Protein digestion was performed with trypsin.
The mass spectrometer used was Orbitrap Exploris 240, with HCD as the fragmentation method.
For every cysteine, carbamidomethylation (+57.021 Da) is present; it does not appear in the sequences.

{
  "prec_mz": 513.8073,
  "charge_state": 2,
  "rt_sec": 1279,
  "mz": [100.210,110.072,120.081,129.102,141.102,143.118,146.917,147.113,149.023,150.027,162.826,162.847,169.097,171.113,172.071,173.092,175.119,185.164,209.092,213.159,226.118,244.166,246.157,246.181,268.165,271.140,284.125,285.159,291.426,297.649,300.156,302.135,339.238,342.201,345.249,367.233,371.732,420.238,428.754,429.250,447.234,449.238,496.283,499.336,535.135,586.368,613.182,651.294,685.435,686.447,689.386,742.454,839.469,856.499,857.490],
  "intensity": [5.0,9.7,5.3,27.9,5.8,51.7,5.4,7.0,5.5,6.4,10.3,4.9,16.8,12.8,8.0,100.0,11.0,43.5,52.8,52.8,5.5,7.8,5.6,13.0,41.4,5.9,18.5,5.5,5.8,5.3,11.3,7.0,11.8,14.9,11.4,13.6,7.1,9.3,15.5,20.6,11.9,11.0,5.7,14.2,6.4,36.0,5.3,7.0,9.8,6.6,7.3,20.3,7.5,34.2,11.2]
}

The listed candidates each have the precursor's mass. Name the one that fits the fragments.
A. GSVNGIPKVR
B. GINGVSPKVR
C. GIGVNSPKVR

It's B: GINGVSPKVR. b and y ions matched: 2 for A, 10 for B and 6 for C.

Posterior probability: 99%
Peak assignments: a2 143.118 | b2 171.113 | y1 175.119 | internal NGV 271.140 | b3 285.159 | y7^2 371.732 | y8-NH3^2 420.238 | y8^2 428.754 | y4 499.336 | y5 586.368 | y6 685.435 | y7 742.454 | y8-NH3 839.469 | y8 856.499